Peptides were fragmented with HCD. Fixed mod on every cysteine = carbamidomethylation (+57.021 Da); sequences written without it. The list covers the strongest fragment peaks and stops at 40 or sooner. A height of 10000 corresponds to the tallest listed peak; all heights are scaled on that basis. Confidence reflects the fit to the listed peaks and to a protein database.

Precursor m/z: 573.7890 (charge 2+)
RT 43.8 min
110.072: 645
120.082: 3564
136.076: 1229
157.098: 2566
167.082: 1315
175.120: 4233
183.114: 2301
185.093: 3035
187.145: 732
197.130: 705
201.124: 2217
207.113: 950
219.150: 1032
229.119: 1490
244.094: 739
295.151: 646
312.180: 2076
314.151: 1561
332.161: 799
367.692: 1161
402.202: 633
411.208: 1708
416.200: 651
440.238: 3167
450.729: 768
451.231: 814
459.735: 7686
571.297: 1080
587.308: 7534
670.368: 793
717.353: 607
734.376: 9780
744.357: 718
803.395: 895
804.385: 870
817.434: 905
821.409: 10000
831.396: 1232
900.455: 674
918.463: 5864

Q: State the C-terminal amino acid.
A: Arginine, written R.

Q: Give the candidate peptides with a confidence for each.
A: LDPSFFQHR
Confidence: confident, 99%

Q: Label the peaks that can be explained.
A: 110.072 [Imm-H], 120.082 [Imm-F], 157.098 [int PS-CO], 167.082 [int PS-H2O], 175.120 [y1], 185.093 [int PS], 201.124 [a2], 229.119 [b2], 295.151 [y2-NH3], 312.180 [y2], 314.151 [int PSF-H2O], 332.161 [int PSF], 367.692 [y5^2+], 402.202 [y6-H2O^2+], 411.208 [y6^2+], 440.238 [y3], 450.729 [y7-H2O^2+], 451.231 [y7-H2O^2+ 13C], 459.735 [y7^2+], 587.308 [y4], 717.353 [y5-NH3], 734.376 [y5], 803.395 [y6-H2O], 804.385 [y6-NH3], 821.409 [y6], 900.455 [y7-H2O], 918.463 [y7]

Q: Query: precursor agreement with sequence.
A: The expected m/z is 573.7882, making the error +1.4 ppm.

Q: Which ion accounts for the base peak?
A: m/z 821.409 is due to y6, that is, the last 6 residues (SFFQHR), charge 1+.

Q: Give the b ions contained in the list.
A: b2.